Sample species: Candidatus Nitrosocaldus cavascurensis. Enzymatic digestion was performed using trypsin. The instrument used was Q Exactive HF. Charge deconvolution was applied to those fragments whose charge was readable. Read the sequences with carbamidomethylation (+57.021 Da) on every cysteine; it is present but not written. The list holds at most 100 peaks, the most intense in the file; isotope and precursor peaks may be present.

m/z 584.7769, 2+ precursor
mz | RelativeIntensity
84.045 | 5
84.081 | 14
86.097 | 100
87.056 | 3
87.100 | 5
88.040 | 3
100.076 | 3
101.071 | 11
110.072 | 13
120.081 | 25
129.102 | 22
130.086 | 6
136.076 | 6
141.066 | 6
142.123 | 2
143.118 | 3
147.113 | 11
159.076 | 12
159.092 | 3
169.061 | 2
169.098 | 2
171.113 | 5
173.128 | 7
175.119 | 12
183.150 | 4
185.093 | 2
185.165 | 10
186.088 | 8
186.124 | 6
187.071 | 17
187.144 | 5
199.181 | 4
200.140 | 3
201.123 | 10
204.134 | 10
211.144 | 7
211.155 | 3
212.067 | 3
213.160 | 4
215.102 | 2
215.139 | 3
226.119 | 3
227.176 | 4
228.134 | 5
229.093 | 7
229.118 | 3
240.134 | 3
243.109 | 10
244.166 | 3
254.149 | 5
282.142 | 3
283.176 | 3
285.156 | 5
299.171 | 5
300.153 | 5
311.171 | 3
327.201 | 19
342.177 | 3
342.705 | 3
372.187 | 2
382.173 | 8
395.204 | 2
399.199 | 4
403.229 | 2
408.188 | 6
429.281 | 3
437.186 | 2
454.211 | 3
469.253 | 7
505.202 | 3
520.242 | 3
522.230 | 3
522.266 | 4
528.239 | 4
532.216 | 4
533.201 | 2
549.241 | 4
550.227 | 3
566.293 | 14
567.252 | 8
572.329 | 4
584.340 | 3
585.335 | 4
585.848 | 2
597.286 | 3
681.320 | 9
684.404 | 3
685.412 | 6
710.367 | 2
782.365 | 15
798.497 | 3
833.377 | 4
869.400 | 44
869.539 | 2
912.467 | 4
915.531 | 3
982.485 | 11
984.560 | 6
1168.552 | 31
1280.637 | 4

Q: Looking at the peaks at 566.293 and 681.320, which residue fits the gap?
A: The interval measures 115.027 and matches aspartate (D), residue mass 115.027.

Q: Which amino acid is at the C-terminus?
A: R, arginine.

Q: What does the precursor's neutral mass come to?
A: Evaluating 2 × (m/z − 1.00728) gives 1167.539 Da.

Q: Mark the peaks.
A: y1 +R (175.119), y3 +LD (403.229), y4 +Y (566.293), y5 +D (681.320), y6 +T (782.365), y7 +S (869.400), y8 +I (982.485), b2 +GE (187.071), b3 +I (300.153), b2-H2O (169.061), b3-H2O (282.142), a2 (159.076), precursor (1168.552), imm E-H2O (84.045), imm L/I (86.097), imm D (88.040), imm Y (136.076), imm L/I isotope (87.100)

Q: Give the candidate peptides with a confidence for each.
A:
1. GEISTDYLDR: 0.99

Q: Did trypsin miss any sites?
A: Count: 0.

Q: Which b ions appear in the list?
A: b2 and b3.

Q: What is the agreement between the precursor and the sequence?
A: Expected m/z 584.7777; deviation -1.3 ppm.